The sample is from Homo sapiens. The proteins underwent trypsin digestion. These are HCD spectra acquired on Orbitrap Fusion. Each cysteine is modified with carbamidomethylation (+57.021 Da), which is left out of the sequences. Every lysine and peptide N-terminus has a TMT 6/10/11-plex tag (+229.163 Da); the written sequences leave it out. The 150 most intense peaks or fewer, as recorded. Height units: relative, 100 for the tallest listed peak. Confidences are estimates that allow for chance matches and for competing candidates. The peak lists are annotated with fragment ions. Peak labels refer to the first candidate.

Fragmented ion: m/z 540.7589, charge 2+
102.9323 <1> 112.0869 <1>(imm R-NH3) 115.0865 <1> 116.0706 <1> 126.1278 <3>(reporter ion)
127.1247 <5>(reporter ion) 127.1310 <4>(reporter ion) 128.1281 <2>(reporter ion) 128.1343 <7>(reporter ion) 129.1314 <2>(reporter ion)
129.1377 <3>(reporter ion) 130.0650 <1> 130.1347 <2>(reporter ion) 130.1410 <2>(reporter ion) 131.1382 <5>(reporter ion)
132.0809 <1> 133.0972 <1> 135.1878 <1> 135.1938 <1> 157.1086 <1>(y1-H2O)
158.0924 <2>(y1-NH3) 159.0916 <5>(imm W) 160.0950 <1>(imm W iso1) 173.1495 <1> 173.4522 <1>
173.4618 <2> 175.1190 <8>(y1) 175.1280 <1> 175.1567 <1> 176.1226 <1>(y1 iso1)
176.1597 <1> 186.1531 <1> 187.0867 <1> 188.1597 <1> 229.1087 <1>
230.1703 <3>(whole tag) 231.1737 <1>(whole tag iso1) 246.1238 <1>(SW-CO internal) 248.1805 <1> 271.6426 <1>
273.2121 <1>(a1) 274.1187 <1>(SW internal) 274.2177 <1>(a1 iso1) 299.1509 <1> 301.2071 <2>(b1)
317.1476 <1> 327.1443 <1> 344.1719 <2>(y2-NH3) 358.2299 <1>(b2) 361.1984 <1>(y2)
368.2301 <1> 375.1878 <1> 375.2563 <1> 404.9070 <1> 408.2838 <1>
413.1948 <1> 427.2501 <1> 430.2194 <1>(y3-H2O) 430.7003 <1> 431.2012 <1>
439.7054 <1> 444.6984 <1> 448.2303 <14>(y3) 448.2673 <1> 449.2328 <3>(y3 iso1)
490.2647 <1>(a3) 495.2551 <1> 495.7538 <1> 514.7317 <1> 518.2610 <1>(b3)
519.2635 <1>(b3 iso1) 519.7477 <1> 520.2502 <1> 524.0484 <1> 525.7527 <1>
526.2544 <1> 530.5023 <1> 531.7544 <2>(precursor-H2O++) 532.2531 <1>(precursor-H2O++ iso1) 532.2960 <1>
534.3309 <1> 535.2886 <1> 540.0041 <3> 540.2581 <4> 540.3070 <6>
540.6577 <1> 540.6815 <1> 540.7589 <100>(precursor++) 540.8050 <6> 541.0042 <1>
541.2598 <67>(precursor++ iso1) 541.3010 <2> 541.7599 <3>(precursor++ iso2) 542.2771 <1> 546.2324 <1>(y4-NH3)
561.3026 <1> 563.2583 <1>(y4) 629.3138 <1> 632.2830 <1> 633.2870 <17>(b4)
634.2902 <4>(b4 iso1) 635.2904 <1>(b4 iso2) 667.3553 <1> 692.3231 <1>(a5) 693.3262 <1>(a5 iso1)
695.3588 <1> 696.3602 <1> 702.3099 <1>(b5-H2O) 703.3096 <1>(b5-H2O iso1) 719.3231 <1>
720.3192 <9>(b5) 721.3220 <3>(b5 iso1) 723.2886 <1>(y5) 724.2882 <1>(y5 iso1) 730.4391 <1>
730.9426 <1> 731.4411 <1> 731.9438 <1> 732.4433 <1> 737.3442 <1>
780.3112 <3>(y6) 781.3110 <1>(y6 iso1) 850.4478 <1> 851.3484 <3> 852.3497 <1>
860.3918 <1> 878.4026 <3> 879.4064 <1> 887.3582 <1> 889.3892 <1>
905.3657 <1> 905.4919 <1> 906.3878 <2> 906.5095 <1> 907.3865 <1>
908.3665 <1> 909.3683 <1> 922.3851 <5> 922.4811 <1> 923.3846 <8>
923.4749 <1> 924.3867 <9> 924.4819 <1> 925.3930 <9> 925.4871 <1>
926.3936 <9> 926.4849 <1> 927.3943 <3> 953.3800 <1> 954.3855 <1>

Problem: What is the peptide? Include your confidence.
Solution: AGCDSWR
Confidence: 0.99
Competing matches: n/a

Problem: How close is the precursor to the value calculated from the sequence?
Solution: The theoretical value, m/z 540.7583, yields a relative error of +1.0 ppm.

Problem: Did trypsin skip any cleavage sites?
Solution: None were missed.

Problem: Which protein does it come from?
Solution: DnaJ homolog subfamily B member 8 (DNAJB8, Q8NHS0), residues 68 to 74.

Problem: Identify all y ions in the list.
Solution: y1, y2, y3, y4, y5 and y6.